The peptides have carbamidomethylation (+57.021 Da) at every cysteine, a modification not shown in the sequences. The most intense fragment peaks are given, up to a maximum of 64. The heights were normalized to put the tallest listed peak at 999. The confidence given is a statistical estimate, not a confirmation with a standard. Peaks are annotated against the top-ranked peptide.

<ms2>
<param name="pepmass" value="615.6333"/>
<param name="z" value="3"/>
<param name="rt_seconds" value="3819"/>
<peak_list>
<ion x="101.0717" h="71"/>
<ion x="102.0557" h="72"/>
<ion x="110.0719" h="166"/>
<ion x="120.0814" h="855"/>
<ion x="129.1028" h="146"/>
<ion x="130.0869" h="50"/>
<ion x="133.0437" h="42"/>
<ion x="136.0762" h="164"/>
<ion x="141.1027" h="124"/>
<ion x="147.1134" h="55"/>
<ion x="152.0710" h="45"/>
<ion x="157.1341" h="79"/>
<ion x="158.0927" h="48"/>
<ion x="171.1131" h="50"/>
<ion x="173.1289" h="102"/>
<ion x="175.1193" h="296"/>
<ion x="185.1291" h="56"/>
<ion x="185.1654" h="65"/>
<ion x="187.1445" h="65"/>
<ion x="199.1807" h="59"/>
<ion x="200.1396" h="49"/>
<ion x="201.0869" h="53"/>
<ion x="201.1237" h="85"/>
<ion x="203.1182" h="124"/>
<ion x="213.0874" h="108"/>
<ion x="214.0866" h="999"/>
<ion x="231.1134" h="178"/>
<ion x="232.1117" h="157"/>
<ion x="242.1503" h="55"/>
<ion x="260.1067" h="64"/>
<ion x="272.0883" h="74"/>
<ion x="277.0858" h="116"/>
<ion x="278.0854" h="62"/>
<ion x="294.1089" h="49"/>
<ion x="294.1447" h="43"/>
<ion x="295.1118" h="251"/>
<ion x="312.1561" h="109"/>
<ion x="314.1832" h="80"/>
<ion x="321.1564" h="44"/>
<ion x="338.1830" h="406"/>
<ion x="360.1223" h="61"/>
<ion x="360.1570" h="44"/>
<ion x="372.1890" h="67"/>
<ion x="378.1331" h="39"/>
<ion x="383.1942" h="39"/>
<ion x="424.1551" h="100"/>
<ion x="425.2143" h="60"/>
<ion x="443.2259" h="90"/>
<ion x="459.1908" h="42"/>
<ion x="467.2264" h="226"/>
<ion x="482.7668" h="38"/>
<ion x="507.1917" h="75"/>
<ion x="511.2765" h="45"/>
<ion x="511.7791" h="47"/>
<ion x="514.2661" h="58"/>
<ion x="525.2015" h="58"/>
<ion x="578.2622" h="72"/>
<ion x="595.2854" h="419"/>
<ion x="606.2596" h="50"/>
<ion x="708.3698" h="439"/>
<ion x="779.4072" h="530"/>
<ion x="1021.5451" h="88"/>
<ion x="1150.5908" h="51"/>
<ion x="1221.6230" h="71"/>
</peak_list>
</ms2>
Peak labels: 101.0717 -> Imm-Q, 102.0557 -> Imm-E, 120.0814 -> Imm-F, 136.0762 -> Imm-Y, 157.1341 -> internal AL-CO, 158.0927 -> y1-NH3, 171.1131 -> internal VA, 173.1289 -> internal TV-CO, 175.1193 -> y1, 185.1291 -> internal AL, 201.0869 -> internal AE, 201.1237 -> internal TV, 231.1134 -> b2-CH4SO, 242.1503 -> internal LQ, 277.0858 -> internal M[+15.9949]E, 295.1118 -> b2, 314.1832 -> internal K[+114.0429]A, 321.1564 -> y2-NH3, 338.1830 -> y2, 360.1223 -> internal M[+15.9949]ET-H2O, 360.1570 -> b3-CH4SO, 372.1890 -> internal EK[+114.0429], 378.1331 -> internal M[+15.9949]ET, 424.1551 -> b3, 425.2143 -> internal AEK[+114.0429]-H2O, 443.2259 -> internal AEK[+114.0429], 467.2264 -> y3, 507.1917 -> b4-H2O, 511.2765 -> y7++, 511.7791 -> y7++ isotope, 514.2661 -> internal AEK[+114.0429]A, 525.2015 -> b4, 578.2622 -> y4-NH3, 595.2854 -> y4, 606.2596 -> b5-H2O, 708.3698 -> y5, 779.4072 -> y6, 1021.5451 -> y7, 1150.5908 -> y8, 1221.6230 -> y9
Interpretation: FM[+15.9949]ETVAEK[+114.0429]ALQEYR
Conf.: 99%
Modified residues: oxidation on M2 and a diglycine remnant of ubiquitin on K8; Chemical formula: C80H125N21O27S; Monoisotopic mass: 1843.8774 Da; Mass error: +0.3 ppm; Intensity explained: 67%; Bonds covered: 12 of 13; Protein: Clusterin (CLU, P10909); Residues: 430-443; Taxon: Homo sapiens; Observed mass: 1843.878 Da

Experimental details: The biological source of the sample is Homo sapiens. The sample: strain: U2OS; material: cells; treatment: MG132 (proteasome inhibitor); dose: 10 µM; time: 4 h; medium: DMEM with 10% fetal bovine serum; extract: diGly (K-ε-GG) antibody enrichment; fraction: pool P2. Proteolytic enzyme: trypsin. The mass spectrometer used was Q Exactive, with HCD as the fragmentation method.